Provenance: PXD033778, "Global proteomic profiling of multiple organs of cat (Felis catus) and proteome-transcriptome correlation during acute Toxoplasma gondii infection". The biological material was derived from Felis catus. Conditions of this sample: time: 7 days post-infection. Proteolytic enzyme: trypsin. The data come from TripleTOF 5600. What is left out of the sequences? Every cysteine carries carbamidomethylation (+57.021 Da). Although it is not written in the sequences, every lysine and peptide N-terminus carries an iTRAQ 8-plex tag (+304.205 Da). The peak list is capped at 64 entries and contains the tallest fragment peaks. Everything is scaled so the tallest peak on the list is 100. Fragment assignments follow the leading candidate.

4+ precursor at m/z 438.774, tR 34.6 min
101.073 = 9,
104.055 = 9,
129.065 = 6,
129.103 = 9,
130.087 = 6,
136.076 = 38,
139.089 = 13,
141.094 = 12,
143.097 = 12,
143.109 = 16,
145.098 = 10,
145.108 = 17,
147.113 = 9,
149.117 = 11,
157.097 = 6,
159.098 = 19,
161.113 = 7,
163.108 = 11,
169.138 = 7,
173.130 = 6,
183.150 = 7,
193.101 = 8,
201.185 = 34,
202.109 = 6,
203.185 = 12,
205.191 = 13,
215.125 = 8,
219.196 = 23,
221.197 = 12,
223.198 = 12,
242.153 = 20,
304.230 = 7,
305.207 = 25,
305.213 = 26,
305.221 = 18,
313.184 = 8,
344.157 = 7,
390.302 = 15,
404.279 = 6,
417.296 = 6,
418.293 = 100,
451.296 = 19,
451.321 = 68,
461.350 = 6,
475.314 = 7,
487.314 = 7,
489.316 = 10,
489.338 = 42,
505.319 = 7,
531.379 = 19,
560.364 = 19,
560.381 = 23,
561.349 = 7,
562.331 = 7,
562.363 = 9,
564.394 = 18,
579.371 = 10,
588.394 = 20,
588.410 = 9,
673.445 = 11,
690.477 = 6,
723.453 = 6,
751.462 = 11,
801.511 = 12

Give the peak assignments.
mz,ion
104.055,immonium M
313.184,ALQ internal
390.302,a1+
418.293,b1+
451.321,y1+
489.338,b2+
560.364,b3+
579.371,y2+
673.445,b4+
801.511,b5+

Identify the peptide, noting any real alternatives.
LAALQLMQQK
Assignment confidence: 0.90

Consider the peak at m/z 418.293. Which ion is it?
m/z 418.293: b1+, the first residue (L), charge 1+.

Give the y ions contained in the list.
y1 and y2.